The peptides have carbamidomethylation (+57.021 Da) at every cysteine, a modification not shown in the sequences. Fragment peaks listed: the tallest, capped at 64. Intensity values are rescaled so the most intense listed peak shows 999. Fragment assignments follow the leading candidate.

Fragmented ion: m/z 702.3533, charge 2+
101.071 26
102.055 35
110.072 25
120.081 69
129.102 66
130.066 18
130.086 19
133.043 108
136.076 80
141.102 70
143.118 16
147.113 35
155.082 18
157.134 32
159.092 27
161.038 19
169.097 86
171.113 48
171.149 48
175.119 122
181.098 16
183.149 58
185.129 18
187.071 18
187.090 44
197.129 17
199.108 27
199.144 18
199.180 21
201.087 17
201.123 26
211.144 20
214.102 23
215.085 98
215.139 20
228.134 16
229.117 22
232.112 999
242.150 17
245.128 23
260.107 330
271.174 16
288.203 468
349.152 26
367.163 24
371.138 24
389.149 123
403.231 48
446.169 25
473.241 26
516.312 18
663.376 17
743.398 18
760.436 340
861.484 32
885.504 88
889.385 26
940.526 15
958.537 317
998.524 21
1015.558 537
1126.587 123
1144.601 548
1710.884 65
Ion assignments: 175.119 [y1+ +R], 288.203 [y2+ +I], 403.231 [y3+ +D], 516.312 [y4+ +I], 760.436 [y6+ +PF], 861.484 [y7+ +T], 958.537 [y8+ +P], 1015.558 [y9+ +G], 1144.601 [y10+ +E], 260.107 [b2+ +CV], 389.149 [b3+ +E], 446.169 [b4+ +G], 271.174 [y2-NH3+], 940.526 [y8-H2O+], 998.524 [y9-NH3+], 1126.587 [y10-H2O+], 371.138 [b3-H2O+], 133.043 [a1+], 232.112 [a2+], 155.082 [internal-GP], 171.113 [internal-PT-CO], 181.098 [internal-PT-H2O], 187.071 [internal-EG], 199.108 [internal-PT], 201.123 [internal-VE-CO], 229.117 [internal-VE], 245.128 [internal-PF], 473.241 [internal-PFID], 102.055 [Imm-E], 120.081 [Imm-F]
Best candidate: CVEGPTPFIDIR 0.99
Monoisotopic mass: 1402.6915 Da
Precursor error: +0.4 ppm
Explained intensity: 79%
Cleavages seen: 9 of 11

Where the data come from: Organism of origin: Trypanosoma brucei. Conditions of this sample: material: cells; time: bloodstream form. The proteins had been digested by trypsin. Run on Q Exactive. Peaks come from MaxQuant's processed lists, in which most multiply charged fragments are given as 1+.